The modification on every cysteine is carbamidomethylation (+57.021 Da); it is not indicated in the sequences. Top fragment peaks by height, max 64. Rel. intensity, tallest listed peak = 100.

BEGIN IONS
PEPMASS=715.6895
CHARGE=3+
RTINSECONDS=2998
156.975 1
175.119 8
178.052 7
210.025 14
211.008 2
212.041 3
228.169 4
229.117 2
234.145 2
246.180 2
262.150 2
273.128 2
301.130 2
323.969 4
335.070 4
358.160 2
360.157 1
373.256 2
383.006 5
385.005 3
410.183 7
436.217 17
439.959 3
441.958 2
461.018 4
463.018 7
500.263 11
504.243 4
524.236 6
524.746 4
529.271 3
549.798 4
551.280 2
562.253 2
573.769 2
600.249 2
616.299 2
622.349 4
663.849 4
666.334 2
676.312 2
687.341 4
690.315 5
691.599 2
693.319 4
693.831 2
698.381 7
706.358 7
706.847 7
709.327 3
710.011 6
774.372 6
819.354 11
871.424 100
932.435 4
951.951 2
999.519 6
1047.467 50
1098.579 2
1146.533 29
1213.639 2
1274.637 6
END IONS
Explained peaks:
175.119  y1
228.169  int(VK)
229.117  int(LD)
358.160  int(ELD)
410.183  b8 2+
436.217  y8 2+
500.263  y9 2+
524.236  b10 2+
529.271  y4
549.798  y10 2+
562.253  b6
573.769  b11 2+
616.299  y5
663.849  y12 2+
687.341  y6
690.315  b7
710.011  precursor-NH3 3+
774.372  y7
819.354  b8
871.424  y8
932.435  b9
999.519  y9
1047.467  b10
1098.579  y10
1146.533  b11
1274.637  b12
Possible sequences: {"SRSGSSQELDVKPSASPQER": 0.99}
Elemental formula: C86H145N29O35
Calculated monoisotopic mass: 2144.0458 Da
Precursor error: +0.4 ppm
Matched intensity: 71%
Backbone bonds with an ion: 12 of 19
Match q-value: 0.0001
Source protein: Serine/arginine repetitive matrix protein 2 (SRRM2, Q9UQ35)
Protein positions: 1537-1556
Protein's organism: Homo sapiens
Observed mass: 2144.047 Da

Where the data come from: Species in the dataset: Homo sapiens and Mus musculus. The proteins had been digested by trypsin. The data come from Q Exactive.